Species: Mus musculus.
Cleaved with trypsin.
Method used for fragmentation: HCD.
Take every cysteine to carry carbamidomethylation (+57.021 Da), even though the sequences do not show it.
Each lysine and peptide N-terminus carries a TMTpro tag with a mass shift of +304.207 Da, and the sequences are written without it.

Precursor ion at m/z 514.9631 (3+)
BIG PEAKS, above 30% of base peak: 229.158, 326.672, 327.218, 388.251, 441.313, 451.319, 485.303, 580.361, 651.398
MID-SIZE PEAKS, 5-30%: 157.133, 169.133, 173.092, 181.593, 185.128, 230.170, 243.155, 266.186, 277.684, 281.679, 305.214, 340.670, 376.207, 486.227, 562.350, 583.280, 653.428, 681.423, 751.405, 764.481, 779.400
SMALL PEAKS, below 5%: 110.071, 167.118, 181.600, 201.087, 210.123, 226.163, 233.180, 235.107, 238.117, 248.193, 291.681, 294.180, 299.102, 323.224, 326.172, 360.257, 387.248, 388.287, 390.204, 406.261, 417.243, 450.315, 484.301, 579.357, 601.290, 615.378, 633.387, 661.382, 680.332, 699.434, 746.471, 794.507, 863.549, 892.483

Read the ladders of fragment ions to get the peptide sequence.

The precursor is at m/z 514.9631, its charge is 3+, and its neutral mass is 1541.867 Da.

y series (read from the C-terminus; start 19.018, water plus a proton):
y1 451.319: +432.301 = K(+304.21)
y2 580.361: +129.042 = E
y3 651.398: +71.037 = A
y4 764.481: +113.083 = L/I
y5 863.549: +99.068 = V
Remainder from the last y ion to MH+: 679.33 = an unread stretch

b series, N-terminal end first, starting from the mass of a proton (1.007):
b1 486.227: +485.220 = T(+79.97) with the terminal +304.21
b2 583.280: +97.053 = P
b3 680.332: +97.052 = P
b4 779.400: +99.068 = V
b5 892.483: +113.083 = L/I
Step from the final b ion to the whole peptide (MH+ - H2O): 632.38 = an unread stretch

We match the spectrum to T[Phospho]PPVLAEK, calculated mass 1541.872 Da. The ladders do not distinguish L from I.

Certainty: near certain, 99%
Annotation: y1+ (451.319); y1++ (226.163); y2+ (580.361); y3+ (651.398); y4+ (764.481); y5+ (863.549); b1+ (486.227); b2+ (583.280); b3+ (680.332); b4+ (779.400); b5+ (892.483); y2-H2O+ (562.350); y2-H2O++ (281.679); y3-H2O+ (633.387); y4-H2O+ (746.471); b2-H3PO4+ (485.303); b4-H3PO4+ (681.423); b5-H3PO4+ (794.507); a4+ (751.405); internal LA-CO (157.133); internal AE-CO (173.092); internal LA (185.128); internal AE (201.087); internal PPV (294.180); tag ion (305.214)